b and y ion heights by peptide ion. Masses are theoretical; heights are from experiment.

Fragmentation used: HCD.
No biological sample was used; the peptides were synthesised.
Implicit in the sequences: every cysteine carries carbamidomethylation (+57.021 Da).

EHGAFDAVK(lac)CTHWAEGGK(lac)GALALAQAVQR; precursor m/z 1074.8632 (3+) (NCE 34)
175.119	100	y1
267.109	82	b2
303.178	6	y2
324.130	34	b3
395.167	14	b4
473.283	9	y4
672.379	32	y6
785.463	22	y7
827.368	11	b8
856.500	37	y8
969.584	18	y9
1027.484	10	b9
1040.621	9	y10
1097.643	53	y11
1354.780	8	y13
1411.802	32	y14
1540.844	21	y15
1611.881	30	y16
1797.961	18	y17

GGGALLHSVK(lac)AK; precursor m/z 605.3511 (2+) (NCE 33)
147.113	23	y1
172.072	16	b3
218.150	21	y2
243.109	57	b4
356.193	41	b5
371.216	26	y6^2
418.266	28	y3
427.758	12	y7^2
469.277	8	b6
484.300	13	y8^2
517.334	17	y4
519.819	5	y9^2
548.330	7	y10^2
576.840	7	y11^2
604.366	49	y5
606.336	16	b7
693.368	7	b8
741.425	100	y6
792.436	9	b9
854.509	50	y7
967.594	18	y8
992.552	14	b10
1063.589	11	b11

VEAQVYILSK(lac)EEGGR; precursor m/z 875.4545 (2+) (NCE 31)
175.119	100	y1
229.118	37	b2
232.140	6	y2
289.162	12	y3
300.155	54	b3
418.204	8	y4
428.214	44	b4
527.282	12	b5
547.247	19	y5
747.363	17	y6
803.430	8	b7
834.395	19	y7
947.479	43	y8
1060.563	9	y9
1223.627	29	y10
1322.695	12	y11
1450.754	3	y12
1521.791	3	y13

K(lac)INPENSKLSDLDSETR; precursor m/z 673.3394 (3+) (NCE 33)
175.119	33	y1
276.167	6	y2
492.241	13	y4
582.299	26	y10^2
607.268	11	y5
720.352	9	y6
922.411	14	y8
1035.495	19	y9
1163.590	100	y10